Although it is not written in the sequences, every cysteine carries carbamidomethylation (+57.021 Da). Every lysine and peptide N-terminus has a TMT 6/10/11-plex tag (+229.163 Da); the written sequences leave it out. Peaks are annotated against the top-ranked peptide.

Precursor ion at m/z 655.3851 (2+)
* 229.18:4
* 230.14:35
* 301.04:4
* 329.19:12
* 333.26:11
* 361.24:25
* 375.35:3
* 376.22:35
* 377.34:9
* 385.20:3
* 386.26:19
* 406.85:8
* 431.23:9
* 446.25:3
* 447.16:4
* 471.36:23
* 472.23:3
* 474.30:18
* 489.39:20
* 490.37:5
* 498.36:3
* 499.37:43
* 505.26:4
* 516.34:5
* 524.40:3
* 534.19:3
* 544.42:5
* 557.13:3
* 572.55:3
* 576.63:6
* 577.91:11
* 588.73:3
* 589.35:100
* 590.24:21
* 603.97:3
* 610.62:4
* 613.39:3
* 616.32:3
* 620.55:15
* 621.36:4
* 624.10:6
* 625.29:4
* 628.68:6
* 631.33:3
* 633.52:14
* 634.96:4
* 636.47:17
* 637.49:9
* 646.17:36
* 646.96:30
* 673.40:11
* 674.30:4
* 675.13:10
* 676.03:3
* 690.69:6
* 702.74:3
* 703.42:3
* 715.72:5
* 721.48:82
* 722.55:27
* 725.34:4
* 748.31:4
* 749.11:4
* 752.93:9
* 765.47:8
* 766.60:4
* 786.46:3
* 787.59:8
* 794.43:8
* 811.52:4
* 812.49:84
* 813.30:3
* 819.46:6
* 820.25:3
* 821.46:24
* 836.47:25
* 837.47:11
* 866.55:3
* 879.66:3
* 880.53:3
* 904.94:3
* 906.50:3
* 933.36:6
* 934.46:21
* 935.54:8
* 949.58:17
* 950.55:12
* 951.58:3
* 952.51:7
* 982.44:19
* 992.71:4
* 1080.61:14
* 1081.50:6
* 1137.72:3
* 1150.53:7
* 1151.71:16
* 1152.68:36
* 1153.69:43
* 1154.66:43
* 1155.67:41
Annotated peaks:
- 376.22: y1
- 489.39: y2
- 636.47: y3
- 836.47: y5
- 949.58: y6
- 361.24: b1
- 474.30: b2
- 821.46: b5
- 934.46: b6
- 471.36: y2-H2O
- 819.46: y5-NH3
- 333.26: a1
- 446.25: a2
- 906.50: a6
- 646.17: p-H2O^2
- 377.34: y1 iso1
- 472.23: y2-H2O iso1
- 490.37: y2 iso1
- 637.49: y3 iso1
- 837.47: y5 iso1
- 935.54: b6 iso1
- 950.55: y6 iso1
Assignment: MLEAM(+15.99)IK
Posterior probability: 95%
Molecular formula: C52[13C]8H106N10[15N]2O15S2
Cleavages seen: 5 of 6
Measured neutral mass: 1308.756 Da
Residues whose order the peaks leave open: E3-A4

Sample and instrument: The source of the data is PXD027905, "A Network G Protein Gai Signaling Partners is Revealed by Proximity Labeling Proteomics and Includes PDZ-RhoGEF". Sample: Homo sapiens. Peptides were generated by digestion with trypsin. Instrument used: Orbitrap Fusion. Fragmentation used: CID. Fragment tolerance: 0.5 m/z.